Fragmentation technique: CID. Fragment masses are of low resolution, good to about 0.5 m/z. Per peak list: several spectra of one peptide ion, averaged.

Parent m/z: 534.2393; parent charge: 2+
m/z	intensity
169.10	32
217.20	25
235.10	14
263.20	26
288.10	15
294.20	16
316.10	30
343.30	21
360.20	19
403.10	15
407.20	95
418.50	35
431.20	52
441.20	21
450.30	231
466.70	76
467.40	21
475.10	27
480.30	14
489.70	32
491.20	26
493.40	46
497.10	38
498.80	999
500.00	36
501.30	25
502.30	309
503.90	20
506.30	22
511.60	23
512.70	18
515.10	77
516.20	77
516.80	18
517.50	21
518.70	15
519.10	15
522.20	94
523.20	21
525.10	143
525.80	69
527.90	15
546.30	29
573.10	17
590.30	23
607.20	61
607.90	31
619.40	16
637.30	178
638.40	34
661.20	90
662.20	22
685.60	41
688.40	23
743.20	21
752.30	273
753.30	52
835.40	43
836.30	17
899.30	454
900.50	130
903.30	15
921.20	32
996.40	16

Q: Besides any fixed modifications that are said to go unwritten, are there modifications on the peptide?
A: Yes, list oxidation on M8.

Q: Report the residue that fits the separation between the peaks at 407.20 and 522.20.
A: The interval measures 115.00 and matches aspartate (D), residue mass 115.03.

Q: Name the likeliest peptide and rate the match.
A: APFDDDLM(+15.99)K (99%)

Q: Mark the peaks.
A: y8^2 at 498.80, y7 at 899.30, y6 at 752.30, y7^2 at 450.30, y5 at 637.30, parent-H2O^2 at 525.10, y3 at 407.20, y4 at 522.20, b6 at 661.20, b4 at 431.20, y6 13C at 753.30, y5 13C at 638.40, b2 at 169.10, b8 at 921.20, b3 at 316.10, b5 at 546.30, b6 13C at 662.20, y4 13C at 523.20, b8-H2O at 903.30, a3 at 288.10

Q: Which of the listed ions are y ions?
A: y3, y4, y5, y6, y7 and y8.

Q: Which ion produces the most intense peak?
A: m/z 498.80 is y8^2: the last 8 residues (PFDDDLMK), charge 2+.